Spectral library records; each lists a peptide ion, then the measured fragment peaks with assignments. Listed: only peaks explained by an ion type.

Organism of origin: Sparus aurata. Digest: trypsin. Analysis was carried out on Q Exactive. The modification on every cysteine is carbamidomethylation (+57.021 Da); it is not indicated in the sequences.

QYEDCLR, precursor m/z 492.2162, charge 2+
84.045,0.41 <immonium E-H2O> / 86.097,0.58 <immonium L/I> / 101.071,0.18 <a1+> / 102.055,0.31 <immonium E> / 133.043,0.08 <immonium C(cam)>
136.075,1.00 <immonium Y> / 158.093,0.09 <y1-NH3+> / 175.119,0.57 <y1+> / 264.134,0.16 <a2+> / 274.119,0.10 <b2-H2O+>
275.102,0.07 <b2-NH3+> / 288.203,0.19 <y2+> / 448.232,0.46 <y3+> / 483.210,0.39 <precursor-H2O++> / 518.188,0.10 <b4-H2O+>
563.260,0.34 <y4+> / 674.289,0.15 <y5-H2O+> / 692.298,0.43 <y5+>
P(correct): 0.98